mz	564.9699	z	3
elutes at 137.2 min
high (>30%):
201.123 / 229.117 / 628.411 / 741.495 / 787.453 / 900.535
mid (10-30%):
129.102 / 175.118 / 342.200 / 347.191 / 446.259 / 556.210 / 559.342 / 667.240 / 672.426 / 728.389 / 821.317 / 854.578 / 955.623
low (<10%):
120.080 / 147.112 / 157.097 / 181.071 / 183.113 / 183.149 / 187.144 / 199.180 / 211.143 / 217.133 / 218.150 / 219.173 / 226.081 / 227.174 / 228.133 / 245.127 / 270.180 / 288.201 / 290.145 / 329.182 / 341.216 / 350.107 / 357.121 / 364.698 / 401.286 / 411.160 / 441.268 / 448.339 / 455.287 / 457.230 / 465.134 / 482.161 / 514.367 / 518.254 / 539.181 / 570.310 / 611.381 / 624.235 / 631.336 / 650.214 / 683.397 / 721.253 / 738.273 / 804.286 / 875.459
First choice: [Carbamyl]-HDADGQATLLNLLLR (prob. 99%)
Elemental formula: C72H121N23O24; Share of listed intensity explained: 27%; Backbone bonds with an ion: 12 of 14; From protein: 26S proteasome non-ATPase regulatory subunit 3 (PSMD3, O43242); Precursor neutral mass: 1691.888 Da; Order not fixed by the main ion series: D2-D4
Ions assigned:
y_5	628.411
y_6	741.495
y_1	175.118
b_6	667.240
y_7	854.578
y_8	955.623
b_8-H2O	821.317
y_3	401.286
b_7	738.273
y_4	514.367
b_5	539.181
y_2	288.201
b_8-H2O++	411.160
int(LLN)	341.216
b_6-NH3	650.214
b_4	482.161
b_1	181.071
b_7-NH3	721.253
y_5-NH3	611.381

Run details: The sample under study is from Homo sapiens. Conditions of this sample: run type: fraction series; strain: HEK293; material: cells; dose: 1 mg peptide; fraction: 01. Digestion protease: trypsin. Note that fragmentation was by HCD.